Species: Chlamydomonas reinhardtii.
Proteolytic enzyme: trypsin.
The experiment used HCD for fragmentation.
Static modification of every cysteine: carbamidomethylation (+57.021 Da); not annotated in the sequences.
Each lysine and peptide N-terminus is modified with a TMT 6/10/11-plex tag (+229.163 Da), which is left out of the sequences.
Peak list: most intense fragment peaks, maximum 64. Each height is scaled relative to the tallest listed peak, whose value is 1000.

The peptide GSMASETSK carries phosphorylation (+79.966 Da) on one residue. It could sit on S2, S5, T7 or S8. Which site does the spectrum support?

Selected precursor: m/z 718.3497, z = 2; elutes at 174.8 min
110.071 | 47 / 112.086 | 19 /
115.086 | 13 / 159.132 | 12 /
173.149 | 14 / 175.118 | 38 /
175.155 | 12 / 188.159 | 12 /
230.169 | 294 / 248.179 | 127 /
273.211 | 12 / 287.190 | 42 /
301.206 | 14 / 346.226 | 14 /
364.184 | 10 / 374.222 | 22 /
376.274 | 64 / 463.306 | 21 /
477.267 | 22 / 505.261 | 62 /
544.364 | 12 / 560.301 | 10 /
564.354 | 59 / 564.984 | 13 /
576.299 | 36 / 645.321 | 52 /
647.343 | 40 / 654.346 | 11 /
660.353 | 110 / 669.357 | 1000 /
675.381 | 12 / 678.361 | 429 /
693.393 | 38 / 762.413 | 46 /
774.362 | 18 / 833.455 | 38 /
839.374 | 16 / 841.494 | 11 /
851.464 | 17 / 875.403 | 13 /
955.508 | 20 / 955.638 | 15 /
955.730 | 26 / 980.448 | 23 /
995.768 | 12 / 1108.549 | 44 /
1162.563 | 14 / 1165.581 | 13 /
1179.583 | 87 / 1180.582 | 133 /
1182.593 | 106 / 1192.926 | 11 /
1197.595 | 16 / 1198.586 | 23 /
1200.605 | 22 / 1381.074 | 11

A fit to y3 at 564.354 and y4 at 693.393 is obtained with S5 and not with T7. A modification at S5 accounts for b2 at 374.222, b3 at 505.261 and b4 at 576.299, whereas one at S2 does not. Checked against y2 at 463.306, y3 at 564.354 and y4 at 693.393: S5 fits, no fit for S8. The site is S5, and the peptide is written GSMAS(ph)ETSK.

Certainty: near certain
Annotation: 230.169 (intact tag), 287.190 (b1), 346.226 (a2), 374.222 (b2), 376.274 (y1), 463.306 (y2), 477.267 (a3), 505.261 (b3), 564.354 (y3), 576.299 (b4), 645.321 (b5-H3PO4), 669.357 (precursor-H3PO4^2), 675.381 (y4-H2O), 693.393 (y4), 762.413 (y5-H3PO4), 774.362 (b6-H3PO4), 833.455 (y6-H3PO4), 875.403 (b7-H3PO4)